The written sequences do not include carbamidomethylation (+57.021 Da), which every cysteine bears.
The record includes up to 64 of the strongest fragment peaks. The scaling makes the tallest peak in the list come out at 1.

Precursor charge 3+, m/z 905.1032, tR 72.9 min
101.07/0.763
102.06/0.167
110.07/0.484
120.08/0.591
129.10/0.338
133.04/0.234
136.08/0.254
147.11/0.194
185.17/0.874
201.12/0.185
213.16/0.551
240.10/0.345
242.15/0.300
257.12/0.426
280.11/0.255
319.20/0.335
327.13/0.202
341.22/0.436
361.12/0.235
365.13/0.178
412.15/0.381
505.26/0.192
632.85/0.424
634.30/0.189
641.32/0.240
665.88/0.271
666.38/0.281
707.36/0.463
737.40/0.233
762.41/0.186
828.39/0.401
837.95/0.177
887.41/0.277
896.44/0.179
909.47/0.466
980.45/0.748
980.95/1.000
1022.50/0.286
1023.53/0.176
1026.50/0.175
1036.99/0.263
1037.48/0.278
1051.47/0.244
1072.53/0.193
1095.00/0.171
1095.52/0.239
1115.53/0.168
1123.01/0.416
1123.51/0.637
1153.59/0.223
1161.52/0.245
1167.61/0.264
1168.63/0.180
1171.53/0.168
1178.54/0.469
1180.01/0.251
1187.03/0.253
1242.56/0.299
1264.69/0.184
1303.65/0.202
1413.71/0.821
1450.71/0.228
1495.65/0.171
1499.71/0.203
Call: VLQQGDIGECAEPYMIFKEADATK
ID confidence: 99%
Chemical formula: C118H185N29O40S2 | Matched intensity: 62% | Protein match: Dedicator of cytokinesis protein 7 (DOCK7, Q96N67) | Protein positions: 349-372 | Observed mass: 2712.288 Da | Order taken from the database: V1-L2, G5-D6, G8-E9, C10-A11, P13-Y14, M15-I16, A20-D21, A22-T23
Peak identities: Imm-Q = 101.07; Imm-E = 102.06; Imm-F = 120.08; y1-H2O = 129.10; Imm-C(cam) = 133.04; Imm-Y = 136.08; y1 = 147.11; a2 = 185.17; b2 = 213.16; LQ internal = 242.15; QQ internal = 257.12; y3 = 319.20; b3 = 341.22; ECA internal = 361.12; y5 = 505.26; y6 = 634.30; b6 = 641.32; y12++ = 707.36; y7 = 762.41; y15++ = 887.41; y8 = 909.47; y17++ = 980.45; y17++ iso1 = 980.95; y18++ = 1036.99; y20++ = 1123.01; y20++ iso1 = 1123.51; y10 = 1153.59; b11 = 1171.53; y21-NH3++ = 1178.54; y21++ = 1187.03; y22-NH3++ = 1242.56; y12 = 1413.71

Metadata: The sample originates from Homo sapiens. The enzyme used for digestion was trypsin. Precursor fragmentation: HCD.